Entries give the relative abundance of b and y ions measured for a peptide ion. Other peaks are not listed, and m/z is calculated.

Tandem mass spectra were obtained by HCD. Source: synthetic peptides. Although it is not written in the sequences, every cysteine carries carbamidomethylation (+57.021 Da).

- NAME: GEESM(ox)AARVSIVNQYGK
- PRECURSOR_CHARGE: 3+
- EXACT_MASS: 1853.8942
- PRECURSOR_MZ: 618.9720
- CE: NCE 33
147.1128/21 "y1"
187.0713/100 "b2"
204.1343/43 "y2"
316.1139/7 "b3"
367.1976/46 "y3"
424.6820/7 "b8^2"
495.2562/16 "y4"
517.7322/3 "b10^2"
574.2742/3 "b11^2"
582.3302/15 "y10^2"
609.2991/49 "y5"
617.8488/24 "y11^2"
653.3673/60 "y12^2"
708.3675/49 "y6"
726.8850/25 "y13^2"
770.4011/76 "y14^2"
821.4516/16 "y7"
834.9223/67 "y15^2"
848.3567/10 "b8"
908.4836/17 "y8"
947.4251/2 "b9"
1007.5520/7 "y9"
1034.4572/4 "b10"
$$$$

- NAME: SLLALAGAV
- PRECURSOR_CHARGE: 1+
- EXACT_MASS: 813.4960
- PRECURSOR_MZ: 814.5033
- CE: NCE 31
118.0863/2 "y1"
189.1234/3 "y2"
201.1234/23 "b2"
246.1448/6 "y3"
314.2074/70 "b3"
317.1819/6 "y4"
385.2445/100 "b4"
430.2660/9 "y5"
498.3286/27 "b5"
501.3031/2 "y6"
569.3657/9 "b6"
614.3872/1 "y7"
626.3872/12 "b7"
697.4243/6 "b8"
$$$$

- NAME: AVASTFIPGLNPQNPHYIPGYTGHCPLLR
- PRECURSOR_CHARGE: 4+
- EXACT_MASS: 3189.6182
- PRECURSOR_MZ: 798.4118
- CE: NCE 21
171.1128/2 "b2"
242.1499/1 "b3"
329.1819/1 "b4"
430.2296/1 "b5"
577.2980/6 "b6"
594.3032/1 "y15^3"
635.8217/2 "y11^2"
690.3821/9 "b7"
707.3547/2 "y18^3"
745.3690/2 "y19^3"
802.0708/2 "y21^3"
834.4218/100 "y22^3"
872.1165/15 "y23^3"
890.9512/1 "y15^2"
921.1392/5 "y24^3"
954.8218/2 "y25^3"
983.8325/1 "y26^3"
1007.5115/2 "y27^3"
1060.5283/3 "y18^2"
1251.1290/4 "y22^2"
1270.6361/2 "y11"
$$$$

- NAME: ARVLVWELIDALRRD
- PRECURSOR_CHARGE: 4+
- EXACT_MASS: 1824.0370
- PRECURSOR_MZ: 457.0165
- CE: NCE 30
220.6526/1 "b4^2"
228.1455/4 "b2"
290.1459/2 "y2"
315.6877/31 "y5^2"
324.5259/1 "y8^3"
327.2139/9 "b3"
363.2265/5 "b6^2"
373.2012/12 "y6^2"
427.7478/1 "b7^2"
429.5666/1 "y10^3"
429.7432/34 "y7^2"
440.2980/53 "b4"
484.2898/4 "b8^2"
486.2853/83 "y8^2"
539.3664/73 "b5"
550.8066/100 "y9^2"
630.3682/4 "y5"
643.8462/61 "y10^2"
693.3804/3 "y11^2"
725.4457/18 "b6"
745.3951/1 "y6"
854.4883/7 "b7"
$$$$

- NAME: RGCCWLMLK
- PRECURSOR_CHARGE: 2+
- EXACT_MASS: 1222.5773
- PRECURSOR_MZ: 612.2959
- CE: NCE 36
147.1128/64 "y1"
260.1969/43 "y2"
360.6389/31 "b5^2"
374.1605/2 "b3"
391.2374/14 "y3"
417.1809/5 "b6^2"
504.3214/5 "y4"
534.1912/35 "b4"
720.2704/68 "b5"
833.3546/100 "b6"
964.3950/90 "b7"
1077.4791/18 "b8"
$$$$

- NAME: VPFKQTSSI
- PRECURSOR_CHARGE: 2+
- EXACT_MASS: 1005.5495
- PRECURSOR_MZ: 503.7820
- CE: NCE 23
132.1019/4 "y1"
197.1284/6 "b2"
219.1339/7 "y2"
306.1660/1 "y3"
344.1969/1 "b3"
351.2027/1 "b6^2"
394.7187/1 "b7^2"
405.7214/2 "y7^2"
407.2137/1 "y4"
438.2347/5 "b8^2"
454.2478/100 "y8^2"
472.2918/1 "b4"
535.2722/1 "y5"
600.3504/1 "b5"
663.3672/3 "y6"
701.3981/2 "b6"
788.4301/5 "b7"
810.4356/13 "y7"
875.4622/5 "b8"
907.4883/9 "y8"
$$$$

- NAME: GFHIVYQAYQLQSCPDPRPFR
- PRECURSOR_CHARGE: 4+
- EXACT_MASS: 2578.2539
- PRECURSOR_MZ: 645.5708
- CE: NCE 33
175.1190/11 "y1"
336.7007/100 "y5^2"
342.1561/11 "b3"
359.1896/3 "b6^2"
419.2401/7 "y3"
423.2189/5 "b7^2"
442.7405/3 "y7^2"
455.2401/12 "b4"
458.7374/6 "b8^2"
522.7558/3 "y8^2"
554.3085/16 "b5"
566.2719/16 "y9^2"
604.2984/3 "b10^2"
630.3011/20 "y10^2"
672.3940/63 "y5"
686.8431/25 "y11^2"
717.3719/8 "b6"
750.8724/14 "y12^2"
832.4041/7 "y13^2"
845.4304/13 "b7"
867.9227/5 "y14^2"
916.4676/25 "b8"
1079.5309/7 "b9"
1207.5895/3 "b10"
$$$$